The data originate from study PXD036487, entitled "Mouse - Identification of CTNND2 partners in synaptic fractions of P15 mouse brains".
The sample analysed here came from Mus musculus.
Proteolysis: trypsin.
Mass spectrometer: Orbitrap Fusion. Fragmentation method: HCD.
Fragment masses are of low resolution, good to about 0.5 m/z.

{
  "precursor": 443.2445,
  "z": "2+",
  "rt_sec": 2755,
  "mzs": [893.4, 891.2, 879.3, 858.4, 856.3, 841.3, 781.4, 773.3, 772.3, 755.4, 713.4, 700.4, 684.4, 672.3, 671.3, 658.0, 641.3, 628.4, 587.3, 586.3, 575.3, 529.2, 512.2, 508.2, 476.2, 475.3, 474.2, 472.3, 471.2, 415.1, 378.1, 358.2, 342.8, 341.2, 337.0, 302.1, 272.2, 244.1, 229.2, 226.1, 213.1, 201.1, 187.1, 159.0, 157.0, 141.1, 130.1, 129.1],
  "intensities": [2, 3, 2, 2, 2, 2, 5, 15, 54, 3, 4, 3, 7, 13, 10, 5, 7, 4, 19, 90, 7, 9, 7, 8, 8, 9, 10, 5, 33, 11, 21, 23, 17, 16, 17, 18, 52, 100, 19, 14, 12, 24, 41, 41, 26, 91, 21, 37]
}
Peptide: LWDINPK - 99%
Calculated monoisotopic mass: 884.4756 Da
Share of listed intensity explained: 54%
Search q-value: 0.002
From protein: E3 ubiquitin-protein ligase TTC3 (Ttc3, O88196)
Species: Mus musculus
Precursor neutral mass: 884.474 Da
Fragment matches: 129.1 is y1-H2O | 159.0 is imm. W | 226.1 is y2-H2O | 244.1 is y2 | 272.2 is a2 | 341.2 is y3-NH3 | 358.2 is y3 | 415.1 is b3 | 471.2 is y4 | 472.3 is y4 iso1 | 586.3 is y5 | 587.3 is y5 iso1 | 755.4 is y6-NH3 | 772.3 is y6 | 773.3 is y6 iso1